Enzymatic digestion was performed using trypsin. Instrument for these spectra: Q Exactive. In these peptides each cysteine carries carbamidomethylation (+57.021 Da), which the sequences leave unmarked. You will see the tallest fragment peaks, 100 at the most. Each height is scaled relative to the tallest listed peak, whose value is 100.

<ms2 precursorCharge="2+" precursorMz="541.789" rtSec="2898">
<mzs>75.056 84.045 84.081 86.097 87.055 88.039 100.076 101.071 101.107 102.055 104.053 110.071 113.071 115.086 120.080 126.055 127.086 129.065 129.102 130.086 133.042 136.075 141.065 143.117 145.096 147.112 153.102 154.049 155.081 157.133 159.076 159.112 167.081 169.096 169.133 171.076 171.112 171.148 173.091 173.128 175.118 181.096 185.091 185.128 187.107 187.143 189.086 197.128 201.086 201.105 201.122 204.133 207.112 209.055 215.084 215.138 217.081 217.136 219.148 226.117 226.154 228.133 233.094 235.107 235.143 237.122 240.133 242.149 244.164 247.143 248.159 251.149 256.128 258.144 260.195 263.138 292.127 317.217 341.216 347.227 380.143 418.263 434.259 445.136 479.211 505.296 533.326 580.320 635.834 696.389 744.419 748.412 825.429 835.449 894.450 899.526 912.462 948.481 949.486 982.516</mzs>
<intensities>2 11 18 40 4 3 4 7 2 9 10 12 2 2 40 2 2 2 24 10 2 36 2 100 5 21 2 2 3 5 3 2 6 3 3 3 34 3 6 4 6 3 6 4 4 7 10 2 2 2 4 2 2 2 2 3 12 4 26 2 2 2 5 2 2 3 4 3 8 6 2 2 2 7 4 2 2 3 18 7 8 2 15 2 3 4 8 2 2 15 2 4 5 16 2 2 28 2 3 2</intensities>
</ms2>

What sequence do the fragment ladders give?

The precursor ion (m/z 541.789, charge 2+) has a neutral mass of 1081.563 Da.

The y ions, taken from the C-terminus, build up from water plus a proton (19.018):
y1 147.112: +128.094 = K
y2 260.195: +113.083 = L/I
y3 347.227: +87.032 = S
y4 434.259: +87.032 = S
y5 533.326: +99.067 = V
y6 696.389: +163.063 = Y
y7 825.429: +129.040 = E
y8 912.462: +87.033 = S
Interval from the last y ion to the full peptide (MH+): 170.11 = maybe A + V, or G + L/I; order not shown

b series, read from the N-terminus, beginning at a proton (1.007):
b2 171.112: +170.105 = maybe A + V, or G + L/I; order not shown
b3 258.144: +87.032 = S

Partial sequence: [170.105 Da]SEYVSSLK. L = Leu or Ile.

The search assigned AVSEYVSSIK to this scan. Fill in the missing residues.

170.105 Da is AV, whose residues add up to 170.106.
Whole peptide: calculated 1081.566 Da, measured 1081.563.

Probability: 99%
Matched peaks: 84.05 -> Imm-E-H2O, 84.08 -> Imm-K-NH3, 86.10 -> Imm-L/I, 101.11 -> Imm-K, 102.06 -> Imm-E, 129.10 -> y1-H2O, 130.09 -> y1-NH3, 136.08 -> Imm-Y, 143.12 -> a2, 147.11 -> y1, 153.10 -> b2-H2O, 159.11 -> int(VS-CO), 169.10 -> int(VS-H2O), 171.11 -> b2, 173.13 -> int(SI-CO), 187.11 -> int(VS), 189.09 -> int(SE-CO), 201.12 -> int(SI), 217.08 -> int(SE), 235.14 -> int(YV-CO), 240.13 -> b3-H2O, 258.14 -> b3, 260.20 -> y2, 263.14 -> int(YV), 347.23 -> y3, 380.14 -> int(SEY), 434.26 -> y4, 479.21 -> int(VSEY), 533.33 -> y5, 696.39 -> y6, 825.43 -> y7, 894.45 -> y8-H2O, 912.46 -> y8
Probably mixed in: VFSGSVSTGLK (2+, m/z 541.30): 247.14 -> b2, 317.22 -> y3, 418.26 -> y4, 505.30 -> y5, 748.41 -> y8, 835.45 -> y9, 982.52 -> y10